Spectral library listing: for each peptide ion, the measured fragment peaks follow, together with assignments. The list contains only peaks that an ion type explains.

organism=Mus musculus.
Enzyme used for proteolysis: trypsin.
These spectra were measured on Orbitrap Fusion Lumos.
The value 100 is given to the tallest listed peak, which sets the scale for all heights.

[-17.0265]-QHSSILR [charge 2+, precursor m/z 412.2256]
221.10 / 100 "a2"
175.12 / 82 "y1"
575.36 / 81 "y5"
110.07 / 78 "imm(H)"
249.10 / 47 "b2"
488.32 / 24 "y4"
158.09 / 23 "y1-NH3"
403.22 / 18 "parent-H2O²⁺"
271.18 / 17 "y2-NH3"
288.20 / 16 "y2"
401.29 / 10 "y3"
336.13 / 10 "b3"
112.09 / 8 "imm(R-NH3)"
Est. probability: 99%

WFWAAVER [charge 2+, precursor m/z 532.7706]
159.09 / 100 "imm(W)"
731.39 / 76 "y6"
545.31 / 60 "y5"
175.12 / 46 "y1"
306.16 / 34 "a2"
120.08 / 32 "imm(F)"
878.45 / 28 "y7"
474.27 / 26 "y4"
329.16 / 21 "internal-WAA"
287.14 / 17 "y2-NH3"
334.16 / 12 "b2"
386.20 / 11 "y3-NH3"
403.23 / 10 "y3"
405.20 / 9 "internal-FWA"
Est. probability: 99%